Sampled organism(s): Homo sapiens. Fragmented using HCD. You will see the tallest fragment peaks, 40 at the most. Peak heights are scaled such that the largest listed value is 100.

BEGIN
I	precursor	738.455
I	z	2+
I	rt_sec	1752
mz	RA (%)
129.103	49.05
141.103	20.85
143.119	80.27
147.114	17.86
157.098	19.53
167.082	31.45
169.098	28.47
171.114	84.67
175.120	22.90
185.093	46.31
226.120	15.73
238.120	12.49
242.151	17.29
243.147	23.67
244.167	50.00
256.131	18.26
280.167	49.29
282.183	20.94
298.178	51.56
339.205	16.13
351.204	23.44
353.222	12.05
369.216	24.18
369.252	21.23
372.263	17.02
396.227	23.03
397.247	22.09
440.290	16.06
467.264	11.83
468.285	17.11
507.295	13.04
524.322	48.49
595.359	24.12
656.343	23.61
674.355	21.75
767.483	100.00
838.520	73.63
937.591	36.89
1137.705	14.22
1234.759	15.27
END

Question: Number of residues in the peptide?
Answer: Its length is 15 residues.

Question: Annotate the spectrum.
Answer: {"147.11": "y1 +K", "244.17": "y2 +P", "372.26": "y3 +K", "767.48": "y7", "838.52": "y8 +A", "937.59": "y9 +V", "1137.71": "y11 +SL", "1234.76": "y12 +P", "171.11": "b2 +AV", "242.15": "b3 +A", "339.21": "b4 +P", "129.10": "y1-H2O", "143.12": "a2", "141.10": "int(AP-CO)", "157.10": "int(PS-CO)", "167.08": "int(PS-H2O)", "169.10": "int(AP)", "185.09": "int(PS)", "238.12": "int(APS-H2O)", "243.15": "int(NK)", "256.13": "int(APS)", "280.17": "int(PSL-H2O)", "282.18": "int(PAL)", "298.18": "int(PSL)", "353.22": "int(APAL)", "369.22": "int(APSL)", "396.23": "int(PALN)", "397.25": "int(PSLV)", "468.29": "int(PSLVA)", "524.32": "int(PALNK)"}

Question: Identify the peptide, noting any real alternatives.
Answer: AVAPSLVAPALNKPK
How sure: 99%

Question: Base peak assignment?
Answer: m/z 767.483 is labelled y7, which refers to the last 7 residues (PALNKPK), charge 1+.

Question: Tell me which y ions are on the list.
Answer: y1, y2, y3, y7, y8, y9, y11 and y12.

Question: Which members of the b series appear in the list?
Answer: b2, b3 and b4.